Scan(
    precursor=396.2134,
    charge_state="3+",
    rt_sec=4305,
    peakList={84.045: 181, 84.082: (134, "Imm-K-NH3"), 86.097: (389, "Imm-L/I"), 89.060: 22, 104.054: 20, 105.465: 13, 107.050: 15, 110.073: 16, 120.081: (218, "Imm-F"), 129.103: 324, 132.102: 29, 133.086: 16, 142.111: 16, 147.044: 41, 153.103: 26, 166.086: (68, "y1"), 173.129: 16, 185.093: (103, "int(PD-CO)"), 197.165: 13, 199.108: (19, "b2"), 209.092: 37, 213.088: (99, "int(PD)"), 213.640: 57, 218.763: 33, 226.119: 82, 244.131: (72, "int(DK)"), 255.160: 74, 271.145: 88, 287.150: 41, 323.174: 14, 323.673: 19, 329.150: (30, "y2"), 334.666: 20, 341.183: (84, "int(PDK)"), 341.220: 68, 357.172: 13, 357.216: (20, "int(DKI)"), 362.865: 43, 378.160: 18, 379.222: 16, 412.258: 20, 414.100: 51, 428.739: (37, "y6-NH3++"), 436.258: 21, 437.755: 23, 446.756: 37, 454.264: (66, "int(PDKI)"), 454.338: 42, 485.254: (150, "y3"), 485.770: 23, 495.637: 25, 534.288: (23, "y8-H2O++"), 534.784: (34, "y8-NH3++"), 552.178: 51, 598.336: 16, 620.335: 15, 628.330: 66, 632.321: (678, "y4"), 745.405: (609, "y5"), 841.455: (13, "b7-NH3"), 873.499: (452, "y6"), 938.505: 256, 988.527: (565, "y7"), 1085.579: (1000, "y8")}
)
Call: TPDKIFRYF
Assignment confidence: 0.99
Modifications: none | Formula: C58H83N13O14 | Monoisotopic mass: 1185.6182 Da | Mass error: +0.1 ppm | Matched intensity: 71% | Protein: Calcium uptake protein 1, mitochondrial (MICU1, Q9BPX6) | Species: Homo sapiens | Measured neutral mass: 1185.618 Da

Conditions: The sample was prepared from Homo sapiens. Experimental condition: extract: MHC class I immunoprecipitated peptides. Digestion: none; peptides measured without protease treatment. Data acquired on orbitrap.